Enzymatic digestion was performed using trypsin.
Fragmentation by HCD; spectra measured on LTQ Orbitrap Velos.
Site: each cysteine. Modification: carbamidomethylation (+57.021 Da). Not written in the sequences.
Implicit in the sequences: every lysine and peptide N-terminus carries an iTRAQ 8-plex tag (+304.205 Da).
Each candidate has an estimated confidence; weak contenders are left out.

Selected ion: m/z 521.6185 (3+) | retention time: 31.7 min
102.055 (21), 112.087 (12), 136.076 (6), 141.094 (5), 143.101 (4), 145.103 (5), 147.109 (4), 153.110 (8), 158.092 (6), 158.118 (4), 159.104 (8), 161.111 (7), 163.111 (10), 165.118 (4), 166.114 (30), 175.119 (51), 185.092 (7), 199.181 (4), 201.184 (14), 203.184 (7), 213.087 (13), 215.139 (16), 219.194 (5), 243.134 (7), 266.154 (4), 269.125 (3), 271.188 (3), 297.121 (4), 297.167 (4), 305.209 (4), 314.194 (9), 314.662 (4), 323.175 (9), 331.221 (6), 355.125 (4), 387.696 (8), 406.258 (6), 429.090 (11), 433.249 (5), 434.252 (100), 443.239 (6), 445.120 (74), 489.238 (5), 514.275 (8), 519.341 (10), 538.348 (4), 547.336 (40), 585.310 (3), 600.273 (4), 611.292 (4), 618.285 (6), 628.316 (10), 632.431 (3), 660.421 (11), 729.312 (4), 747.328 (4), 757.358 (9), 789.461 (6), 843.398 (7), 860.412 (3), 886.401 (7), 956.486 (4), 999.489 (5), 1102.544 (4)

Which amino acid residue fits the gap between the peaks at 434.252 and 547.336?
The spacing of 113.084 matches leucine or isoleucine (L/I), whose residue mass is 113.084.

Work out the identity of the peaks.
175.119 is y1 +R; 331.221 is y2 +R; 166.114 is y2^2; 266.154 is y4^2 +AE; 323.175 is y5^2 +N; 387.696 is y6^2 +E; 434.252 is b1 +E; 547.336 is b2 +I; 660.421 is b3 +L; 789.461 is b4 +E; 158.092 is y1-NH3; 314.194 is y2-NH3; 443.239 is y3-NH3; 514.275 is y4-NH3; 628.316 is y5-NH3; 314.662 is y5-NH3^2; 757.358 is y6-NH3; 886.401 is y7-NH3; 999.489 is y8-NH3; 406.258 is a1; 519.341 is a2; 632.431 is a3; 215.139 is internal LE-CO; 243.134 is internal LE; 102.055 is imm E; 112.087 is imm R-NH3; 305.209 is intact tag

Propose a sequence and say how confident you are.
EILEENAERR - 99%